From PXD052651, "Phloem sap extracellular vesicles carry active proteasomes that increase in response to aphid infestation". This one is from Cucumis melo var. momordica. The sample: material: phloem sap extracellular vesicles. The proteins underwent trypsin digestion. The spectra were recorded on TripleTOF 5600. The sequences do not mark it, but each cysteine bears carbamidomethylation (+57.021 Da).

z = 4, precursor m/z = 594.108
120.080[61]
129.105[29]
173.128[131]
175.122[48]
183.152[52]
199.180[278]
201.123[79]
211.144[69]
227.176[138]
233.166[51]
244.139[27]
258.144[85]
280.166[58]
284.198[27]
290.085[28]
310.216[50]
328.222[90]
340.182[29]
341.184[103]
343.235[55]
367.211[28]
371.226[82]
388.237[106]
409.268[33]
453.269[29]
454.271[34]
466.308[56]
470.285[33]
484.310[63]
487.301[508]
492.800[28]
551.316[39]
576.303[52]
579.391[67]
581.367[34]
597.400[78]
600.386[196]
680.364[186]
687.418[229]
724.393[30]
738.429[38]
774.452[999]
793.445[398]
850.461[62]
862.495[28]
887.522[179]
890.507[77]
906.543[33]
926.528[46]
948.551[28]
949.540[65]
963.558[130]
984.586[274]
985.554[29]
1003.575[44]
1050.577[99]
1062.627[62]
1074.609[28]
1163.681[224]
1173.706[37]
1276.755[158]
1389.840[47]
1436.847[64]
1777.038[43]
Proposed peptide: LITVGLPDKPLELPISSLVNVR - confident
Modified residues: none | Elemental formula: C109H189N27O31 | Calculated mass: 2372.4043 Da | Measured neutral mass: 2372.403 Da | Residues whose order the peaks leave open: V4-G5, P7-K9, P10-E12, N20-V21
Fragment ions: 173.128 [int(TV-28)] | 175.122 [y1] | 199.180 [a2] | 201.123 [int(TV)] | 211.144 [int(LP)] | 227.176 [b2] | 258.144 [int(TVG)] | 310.216 [b3-18] | 328.222 [b3] | 341.184 [int(PDK)] | 388.237 [y3] | 454.271 [int(LPDK)] | 466.308 [b5-18] | 484.310 [b5] | 487.301 [y4] | 492.800 [y9(2+)] | 579.391 [b6-18] | 597.400 [b6] | 600.386 [y5] | 680.364 [int(PDKPLE)] | 687.418 [y6] | 774.452 [y7] | 887.522 [y8] | 984.586 [y9] | 1276.755 [b12] | 1389.840 [b13] | 1436.847 [y13] | 1777.038 [y16]